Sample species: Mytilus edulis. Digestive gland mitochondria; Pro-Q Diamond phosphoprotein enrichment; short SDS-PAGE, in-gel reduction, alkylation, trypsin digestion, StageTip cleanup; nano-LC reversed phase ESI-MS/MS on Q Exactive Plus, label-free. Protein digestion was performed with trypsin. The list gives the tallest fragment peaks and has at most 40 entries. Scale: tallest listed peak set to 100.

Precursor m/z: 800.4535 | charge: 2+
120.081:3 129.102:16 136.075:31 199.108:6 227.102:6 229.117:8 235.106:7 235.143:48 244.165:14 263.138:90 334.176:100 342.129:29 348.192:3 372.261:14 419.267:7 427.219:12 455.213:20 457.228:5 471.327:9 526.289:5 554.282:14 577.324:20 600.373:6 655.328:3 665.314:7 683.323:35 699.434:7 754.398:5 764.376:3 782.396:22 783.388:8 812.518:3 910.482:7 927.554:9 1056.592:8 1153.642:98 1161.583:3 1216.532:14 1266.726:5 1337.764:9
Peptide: VYALPEDIVEVKPK (confident, 99%)
PTMs: none
Monoisotopic mass: 1598.8920 Da
Precursor mass error: +0.3 ppm
Intensity explained: 86%
Bond coverage: 11 of 13
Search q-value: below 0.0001
Taxon: Mytilus edulis
Order taken from the database: V1-Y2, P13-K14
Ion assignments: {"y2": 244.165, "y3": 372.261, "y4": 471.327, "y5": 600.373, "y6": 699.434, "y7": 812.518, "y8": 927.554, "y9": 1056.592, "y10": 1153.642, "y10++": 577.324, "y11": 1266.726, "y12": 1337.764, "b2": 263.138, "b3": 334.176, "y1-H2O": 129.102, "a2": 235.143, "int(PE-CO)": 199.108, "int(PE)": 227.102, "int(DI)": 229.117, "int(YA)": 235.106, "int(PED)": 342.129, "int(YAL)": 348.192, "int(LPED)": 455.213, "int(EDIV)": 457.228, "int(PEDIV)": 554.282, "int(PEDIVE)": 683.323, "Y immonium": 136.075}